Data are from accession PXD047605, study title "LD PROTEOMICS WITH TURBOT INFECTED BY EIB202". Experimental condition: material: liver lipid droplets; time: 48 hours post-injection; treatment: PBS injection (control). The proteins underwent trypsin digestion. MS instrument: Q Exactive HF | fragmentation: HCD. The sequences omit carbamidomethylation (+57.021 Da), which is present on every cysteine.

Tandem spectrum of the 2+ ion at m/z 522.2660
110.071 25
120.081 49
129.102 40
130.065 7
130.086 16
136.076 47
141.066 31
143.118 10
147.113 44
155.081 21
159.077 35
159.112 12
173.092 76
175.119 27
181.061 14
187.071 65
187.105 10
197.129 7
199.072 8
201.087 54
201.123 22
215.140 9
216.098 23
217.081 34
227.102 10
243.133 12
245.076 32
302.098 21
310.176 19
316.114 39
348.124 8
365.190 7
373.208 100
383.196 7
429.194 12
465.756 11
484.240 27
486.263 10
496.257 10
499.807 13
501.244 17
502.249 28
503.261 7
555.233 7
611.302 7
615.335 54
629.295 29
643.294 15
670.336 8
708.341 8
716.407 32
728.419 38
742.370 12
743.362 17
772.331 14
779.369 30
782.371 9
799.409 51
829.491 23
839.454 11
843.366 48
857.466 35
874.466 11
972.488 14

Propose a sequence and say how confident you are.
1) ADELLEPEK [secure, 99%]

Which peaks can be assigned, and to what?
129.102 → y1-H2O
130.086 → y1-NH3
147.113 → y1
159.077 → a2
187.071 → b2
316.114 → b3
373.208 → y3
429.194 → b4
484.240 → y4-H2O
502.249 → y4
615.335 → y5
728.419 → y6
839.454 → y7-H2O
857.466 → y7
972.488 → y8
Probable second peptide in the scan: AEAEM(ox)WYK, 2+, precursor 522.23. Ions: b2 201.087, y2 310.176, y3 496.257, y4 643.294, y5 772.331, y6 843.366